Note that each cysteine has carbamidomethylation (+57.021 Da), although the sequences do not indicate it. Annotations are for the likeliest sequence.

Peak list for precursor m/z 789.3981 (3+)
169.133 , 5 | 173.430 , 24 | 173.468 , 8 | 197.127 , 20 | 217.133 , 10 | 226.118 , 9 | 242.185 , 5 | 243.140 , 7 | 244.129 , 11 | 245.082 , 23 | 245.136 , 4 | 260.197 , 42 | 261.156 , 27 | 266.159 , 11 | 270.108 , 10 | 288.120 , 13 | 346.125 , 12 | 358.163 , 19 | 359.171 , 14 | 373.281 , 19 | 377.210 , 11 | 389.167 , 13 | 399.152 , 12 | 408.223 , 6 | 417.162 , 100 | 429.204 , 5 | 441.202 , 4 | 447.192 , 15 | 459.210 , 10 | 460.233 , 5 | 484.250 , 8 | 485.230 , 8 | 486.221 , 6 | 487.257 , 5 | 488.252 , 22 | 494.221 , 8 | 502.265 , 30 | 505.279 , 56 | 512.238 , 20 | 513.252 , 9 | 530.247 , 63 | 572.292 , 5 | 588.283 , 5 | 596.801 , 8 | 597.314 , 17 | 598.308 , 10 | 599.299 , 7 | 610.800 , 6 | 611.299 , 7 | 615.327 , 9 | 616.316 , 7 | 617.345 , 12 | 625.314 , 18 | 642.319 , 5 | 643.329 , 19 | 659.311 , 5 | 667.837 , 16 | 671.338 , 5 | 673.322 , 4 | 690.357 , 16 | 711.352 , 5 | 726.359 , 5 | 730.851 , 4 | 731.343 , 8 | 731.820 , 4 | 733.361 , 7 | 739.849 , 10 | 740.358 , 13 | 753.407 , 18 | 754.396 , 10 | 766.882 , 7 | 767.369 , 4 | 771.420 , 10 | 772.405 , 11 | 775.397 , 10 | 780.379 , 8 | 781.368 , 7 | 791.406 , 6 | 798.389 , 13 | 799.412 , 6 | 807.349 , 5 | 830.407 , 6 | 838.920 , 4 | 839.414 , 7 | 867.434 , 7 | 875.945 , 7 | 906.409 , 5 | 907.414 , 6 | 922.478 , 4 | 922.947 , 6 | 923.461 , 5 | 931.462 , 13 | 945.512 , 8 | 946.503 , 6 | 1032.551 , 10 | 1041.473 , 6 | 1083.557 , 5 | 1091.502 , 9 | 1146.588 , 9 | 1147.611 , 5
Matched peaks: y4 at 505.279 | y2 at 261.156 | y4-NH3 at 488.252 | y6 at 690.357 | int(PFN) at 359.171 | b17 2+ at 931.462 | y2-NH3 at 244.129 | y7-NH3 at 772.405 | b13 2+ at 739.849 | y10 at 1032.551 | y11 at 1146.588 | b13-NH3 2+ at 731.343 | y9 at 945.512 | b14-H2O 2+ at 780.379 | b10 2+ M+1 at 611.299 | b16 2+ at 867.434 | y5-NH3 at 616.316 | y15 2+ at 799.412 | b17-NH3 2+ at 922.947 | b10 2+ at 610.800 | y3 at 408.223 | b15-NH3 2+ at 830.407 | b11-NH3 2+ at 659.311 | b12 2+ at 711.352 | y17-NH3 2+ at 923.461 | y12 2+ at 642.319 | b9 at 1083.557 | y6-NH3 at 673.322 | b15 2+ at 838.920 | b13-H2O 2+ at 730.851
Proposed peptide: [+42.0106]-LGYQHKWAGHNSGVVGQPFNK [75%]; or LGYQHK[+42.0106]WAGHNSGVVGQPFNK [10%]
Positional isomers that this scan does not fully resolve.
Precursor neutral mass: 2365.172 Da

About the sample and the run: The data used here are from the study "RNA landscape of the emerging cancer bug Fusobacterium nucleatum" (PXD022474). The sample was sourced from Fusobacterium nucleatum subsp. nucleatum ATCC 23726. Conditions of this sample: strain: ATCC 23726. Peptides were produced with trypsin as the protease. Run on Orbitrap Fusion, fragmented with HCD.